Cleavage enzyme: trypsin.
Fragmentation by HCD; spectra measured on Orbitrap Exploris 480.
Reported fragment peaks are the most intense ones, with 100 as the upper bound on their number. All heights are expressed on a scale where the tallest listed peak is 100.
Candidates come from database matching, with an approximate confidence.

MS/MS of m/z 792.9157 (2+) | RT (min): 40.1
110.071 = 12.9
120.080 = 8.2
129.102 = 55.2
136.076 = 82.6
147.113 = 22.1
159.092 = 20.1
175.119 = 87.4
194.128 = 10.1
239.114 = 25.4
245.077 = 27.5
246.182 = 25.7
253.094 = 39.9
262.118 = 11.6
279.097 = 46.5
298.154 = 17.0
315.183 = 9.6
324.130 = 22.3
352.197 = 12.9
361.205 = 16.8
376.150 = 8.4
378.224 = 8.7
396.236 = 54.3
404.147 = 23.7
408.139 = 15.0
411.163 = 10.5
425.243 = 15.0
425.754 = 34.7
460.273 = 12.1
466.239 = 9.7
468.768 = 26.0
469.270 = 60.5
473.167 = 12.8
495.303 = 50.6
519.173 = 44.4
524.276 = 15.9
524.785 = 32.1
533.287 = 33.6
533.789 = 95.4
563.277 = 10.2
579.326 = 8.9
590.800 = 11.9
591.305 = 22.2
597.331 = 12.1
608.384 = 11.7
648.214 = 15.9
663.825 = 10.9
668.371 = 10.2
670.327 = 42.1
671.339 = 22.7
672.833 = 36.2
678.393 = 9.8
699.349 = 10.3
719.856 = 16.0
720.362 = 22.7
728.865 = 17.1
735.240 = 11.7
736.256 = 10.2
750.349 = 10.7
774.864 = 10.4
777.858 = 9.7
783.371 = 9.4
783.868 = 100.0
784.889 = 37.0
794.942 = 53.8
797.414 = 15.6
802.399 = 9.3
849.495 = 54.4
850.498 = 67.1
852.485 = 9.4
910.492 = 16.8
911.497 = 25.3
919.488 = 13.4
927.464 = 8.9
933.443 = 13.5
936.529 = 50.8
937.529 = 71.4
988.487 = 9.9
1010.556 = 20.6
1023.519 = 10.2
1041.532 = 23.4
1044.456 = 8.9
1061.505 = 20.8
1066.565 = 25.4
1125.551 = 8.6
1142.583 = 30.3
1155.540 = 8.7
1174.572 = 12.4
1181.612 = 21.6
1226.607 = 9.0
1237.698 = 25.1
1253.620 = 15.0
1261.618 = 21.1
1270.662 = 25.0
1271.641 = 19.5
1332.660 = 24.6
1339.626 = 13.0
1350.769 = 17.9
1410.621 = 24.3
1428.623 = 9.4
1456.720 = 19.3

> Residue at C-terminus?
Lysine, K.

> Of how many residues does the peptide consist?
13 residues.

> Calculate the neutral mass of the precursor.
Neutral mass = 2 × (m/z − 1.00728) = 1583.817 Da.

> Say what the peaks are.
110.071 [imm. H], 129.102 [y1-H2O], 147.113 [y1], 159.092 [imm. W], 246.182 [y2], 298.154 [b2-NH3], 315.183 [b2], 361.205 [y3], 460.273 [y4], 563.277 [b9++], 579.326 [y5-H2O], 597.331 [y5], 668.371 [y6], 670.327 [b11++], 719.856 [b12++], 720.362 [y12-NH3++], 728.865 [y12++], 797.414 [y7], 910.492 [y8], 988.487 [b8], 1023.519 [y9-H2O], 1041.532 [y9], 1125.551 [b9], 1142.583 [y10], 1253.620 [y11-NH3], 1270.662 [y11], 1339.626 [b11], 1456.720 [y12]

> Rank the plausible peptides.
KWQTMIEAHVDVK, probability 0.99

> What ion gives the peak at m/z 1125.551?
The ion b9 gives the peak at m/z 1125.551; it corresponds to the first 9 residues (KWQTMIEAH), charge 1+.

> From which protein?
Small ribosomal subunit protein eS1 (Rps3a, P97351), residues 116 to 128 (other genes whose proteins hold it: 1).

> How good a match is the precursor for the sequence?
Expected m/z 792.9138; deviation +2.4 ppm.

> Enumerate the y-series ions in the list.
y1, y2, y3, y4, y5, y6, y7, y8, y9, y10, y11 and y12.